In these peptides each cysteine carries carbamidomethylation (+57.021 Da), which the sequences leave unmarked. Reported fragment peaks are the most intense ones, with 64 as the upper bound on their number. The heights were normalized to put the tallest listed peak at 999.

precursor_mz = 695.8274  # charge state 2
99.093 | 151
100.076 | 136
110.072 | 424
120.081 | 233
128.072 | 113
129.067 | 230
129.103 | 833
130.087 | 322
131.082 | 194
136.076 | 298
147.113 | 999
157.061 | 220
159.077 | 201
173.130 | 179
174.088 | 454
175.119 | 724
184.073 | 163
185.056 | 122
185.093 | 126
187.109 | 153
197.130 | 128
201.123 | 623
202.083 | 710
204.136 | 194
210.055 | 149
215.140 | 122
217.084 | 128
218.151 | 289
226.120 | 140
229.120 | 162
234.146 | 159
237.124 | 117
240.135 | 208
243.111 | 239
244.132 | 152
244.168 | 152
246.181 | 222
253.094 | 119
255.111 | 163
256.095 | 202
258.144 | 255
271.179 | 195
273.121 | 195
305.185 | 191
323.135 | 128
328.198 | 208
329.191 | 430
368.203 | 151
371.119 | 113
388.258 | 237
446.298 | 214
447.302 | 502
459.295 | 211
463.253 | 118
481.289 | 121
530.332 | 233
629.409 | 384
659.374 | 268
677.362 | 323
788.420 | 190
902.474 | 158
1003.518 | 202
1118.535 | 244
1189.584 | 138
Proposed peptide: NSADTNEEAAGLAK, confident, 99%
Elemental formula: C55H91N17O25; Calculated monoisotopic mass: 1389.6372 Da; Backbone bonds with an ion: 11 of 13; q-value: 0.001; Species: Caenorhabditis elegans; Residues the ladder does not order: N1-S2, G11-L12
Fragment assignments: 147.113 -> y1 | 218.151 -> y2 | 388.258 -> y4 | 459.295 -> y5 | 530.332 -> y6 | 659.374 -> y7 | 788.420 -> y8 | 902.474 -> y9 | 1003.518 -> y10 | 1118.535 -> y11 | 1189.584 -> y12 | 202.083 -> b2 | 273.121 -> b3 | 129.103 -> y1-H2O | 130.087 -> y1-NH3 | 201.123 -> y2-NH3 | 184.073 -> b2-H2O | 185.056 -> b2-NH3 | 255.111 -> b3-H2O | 256.095 -> b3-NH3 | 371.119 -> b4-NH3 | 174.088 -> a2

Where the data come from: Organisms in this study: Caenorhabditis elegans and Homo sapiens. Digested with trypsin. Instrument used: Q Exactive HF. Fragmentation used: HCD.